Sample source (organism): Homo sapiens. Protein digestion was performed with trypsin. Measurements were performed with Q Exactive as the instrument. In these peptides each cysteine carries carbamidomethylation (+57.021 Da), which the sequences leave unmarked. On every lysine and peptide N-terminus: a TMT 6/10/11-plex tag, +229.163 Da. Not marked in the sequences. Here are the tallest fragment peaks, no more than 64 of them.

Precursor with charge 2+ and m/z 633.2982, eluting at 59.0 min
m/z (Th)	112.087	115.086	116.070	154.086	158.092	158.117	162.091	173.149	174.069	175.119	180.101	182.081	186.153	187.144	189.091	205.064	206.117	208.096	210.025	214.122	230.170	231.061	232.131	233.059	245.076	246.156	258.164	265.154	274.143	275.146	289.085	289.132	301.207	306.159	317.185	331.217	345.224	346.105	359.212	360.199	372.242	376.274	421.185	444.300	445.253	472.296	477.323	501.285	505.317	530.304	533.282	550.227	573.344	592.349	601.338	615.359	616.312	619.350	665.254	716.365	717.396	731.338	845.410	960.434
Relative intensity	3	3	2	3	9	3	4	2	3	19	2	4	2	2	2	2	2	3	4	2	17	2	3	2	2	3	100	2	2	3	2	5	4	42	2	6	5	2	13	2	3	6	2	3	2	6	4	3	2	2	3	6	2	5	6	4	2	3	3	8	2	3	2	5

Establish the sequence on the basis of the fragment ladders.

Precursor at m/z 633.2982 and 2+, hence neutral mass 1264.582 Da.

Beginning at water plus a proton (19.018), read the y ions from the C-terminus:
y1 175.119: +156.101 = R
y2 306.159: +131.040 = M
y3 421.185: +115.026 = D
y4 550.227: +129.042 = E
y5 665.254: +115.027 = maybe D
From the final y ion to the whole peptide (MH+): 600.34 = an open gap

Starting from a proton (1.007), the b series reads from the N-terminus:
b1 359.212: +358.205 = E with the terminal +229.16
b2 472.296: +113.084 = L/I
b3 601.338: +129.042 = E
b4 716.365: +115.027 = maybe D
b5 845.410: +129.045 = E
b6 960.434: +115.024 = D
Subtracting water and the last b ion from MH+: 287.14 = maybe M + R, or T + W; order not shown

From these steps alone: ELE(115.027 Da)EDMR. L = Leu or Ile.

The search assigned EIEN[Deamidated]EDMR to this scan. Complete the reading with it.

115.027 = N[Deamidated] (calculated 115.027)
Total: 1264.581 Da calculated, 1264.582 Da from the precursor.

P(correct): 99%
Fragment assignments:
112.087 → R-NH3 immonium
158.092 → y1-NH3+
175.119 → y1+
230.170 → whole tag
289.132 → y2-NH3+
306.159 → y2+
331.217 → a1+
359.212 → b1+
421.185 → y3+
444.300 → a2+
472.296 → b2+
550.227 → y4+
573.344 → a3+
601.338 → b3+
665.254 → y5+
716.365 → b4+
845.410 → b5+
960.434 → b6+